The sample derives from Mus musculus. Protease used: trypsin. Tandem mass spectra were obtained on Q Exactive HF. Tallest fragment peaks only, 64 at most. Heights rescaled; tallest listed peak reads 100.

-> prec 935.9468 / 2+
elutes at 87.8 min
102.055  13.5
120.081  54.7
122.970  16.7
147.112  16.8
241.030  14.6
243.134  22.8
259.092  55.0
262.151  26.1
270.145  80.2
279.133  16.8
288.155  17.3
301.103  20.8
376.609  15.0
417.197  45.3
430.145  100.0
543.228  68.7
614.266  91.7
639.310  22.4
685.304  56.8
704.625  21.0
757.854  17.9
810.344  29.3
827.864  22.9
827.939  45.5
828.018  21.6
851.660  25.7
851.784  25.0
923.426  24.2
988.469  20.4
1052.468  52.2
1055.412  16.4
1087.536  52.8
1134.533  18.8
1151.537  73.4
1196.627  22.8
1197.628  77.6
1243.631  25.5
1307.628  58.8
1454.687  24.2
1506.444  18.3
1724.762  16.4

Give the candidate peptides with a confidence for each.
SSLEFGVVELADSM(+15.99)GWK (confidence 99%)

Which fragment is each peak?
270.145: b3-H2O, 1151.537: y10, 1307.628: y12, 120.081: immonium F, 1087.536: y10-CH4SO, 1052.468: y9, 417.197: b4, 810.344: y7, 1243.631: y12-CH4SO, 923.426: y8, 1454.687: y13, 988.469: y9-CH4SO, 288.155: b3, 147.112: y1, 102.055: immonium E

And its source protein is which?
ATP-dependent DNA helicase Q4 (Recql4, Q75NR7), residues 992 to 1008.

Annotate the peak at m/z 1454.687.
m/z 1454.687 is assigned as y13, that is, the last 13 residues (FGVVELADSMGWK), charge 1+.

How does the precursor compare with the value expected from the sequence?
The calculated m/z is 935.9482, so the error is -1.5 ppm.